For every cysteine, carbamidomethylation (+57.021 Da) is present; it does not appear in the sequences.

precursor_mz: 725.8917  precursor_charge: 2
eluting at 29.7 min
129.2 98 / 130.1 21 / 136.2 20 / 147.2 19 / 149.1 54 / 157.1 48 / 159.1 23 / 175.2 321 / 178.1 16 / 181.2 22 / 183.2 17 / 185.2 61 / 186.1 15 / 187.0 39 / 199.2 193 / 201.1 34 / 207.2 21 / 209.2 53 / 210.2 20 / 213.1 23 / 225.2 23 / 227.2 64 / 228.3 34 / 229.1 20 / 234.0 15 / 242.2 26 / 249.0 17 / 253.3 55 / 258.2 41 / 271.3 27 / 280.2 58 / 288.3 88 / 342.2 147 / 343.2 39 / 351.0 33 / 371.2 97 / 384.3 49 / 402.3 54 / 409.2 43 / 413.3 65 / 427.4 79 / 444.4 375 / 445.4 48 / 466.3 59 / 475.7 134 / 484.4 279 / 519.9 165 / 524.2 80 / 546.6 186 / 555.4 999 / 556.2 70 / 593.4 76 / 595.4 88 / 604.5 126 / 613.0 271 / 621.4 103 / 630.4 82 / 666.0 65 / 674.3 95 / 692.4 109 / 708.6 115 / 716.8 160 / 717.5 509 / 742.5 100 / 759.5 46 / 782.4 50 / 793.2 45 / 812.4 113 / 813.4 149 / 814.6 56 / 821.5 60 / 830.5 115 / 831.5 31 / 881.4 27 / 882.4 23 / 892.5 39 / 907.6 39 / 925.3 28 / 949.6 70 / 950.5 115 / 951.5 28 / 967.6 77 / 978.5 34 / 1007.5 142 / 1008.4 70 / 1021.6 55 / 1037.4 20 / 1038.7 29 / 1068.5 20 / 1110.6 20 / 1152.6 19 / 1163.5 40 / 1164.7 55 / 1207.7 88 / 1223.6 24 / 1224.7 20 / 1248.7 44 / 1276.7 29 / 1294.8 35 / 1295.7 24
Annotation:
157.1,y1-18
175.2,y1
199.2,a2
209.2,b2-18
227.2,b2
271.3,y2-17
288.3,y2
342.2,b3
413.3,b4
427.4,y3-17
444.4,y3
445.4,y3 M+1
466.3,b5-18
484.4,b5
519.9,y9^2
555.4,y10^2
593.4,a6
613.0,y11^2
621.4,b6
630.4,y5
692.4,b7
716.8,prec-18^2
742.5,y6-17
759.5,y6
812.4,y7-18
813.4,y7-17
814.6,y7-17 M+1
821.5,b8
830.5,y7
831.5,y7 M+1
892.5,b9
949.6,y8-18
950.5,y8-17
951.5,y8-17 M+1
967.6,y8
1007.5,b10
1008.4,b10 M+1
1021.6,y9-17
1038.7,y9
1163.5,b11
1207.7,y11-17
1248.7,a12
1276.7,b12
Proposed peptide: LIDAAHAEADRLR
Confidence: confident, 99%
Not ruled out: none close
Intensity explained: 63% | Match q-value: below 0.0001 | Source protein: Cell division initiation protein (MSMEG_2416, A0QV18) | Protein positions: 189-201 | Protein's organism: Mycolicibacterium smegmatis | Measured neutral mass: 1449.769 Da | Residues whose order the peaks leave open: none

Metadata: The sample analysed here came from Mycolicibacterium smegmatis. Sample conditions: material: whole cells; medium: Middlebrook 7H9; time: mid-exponential phase (OD600 0.8); genotype: wild type. Digested with trypsin. Data were collected on Orbitrap Fusion. Low-resolution MS/MS; allow 0.5 m/z on fragment masses.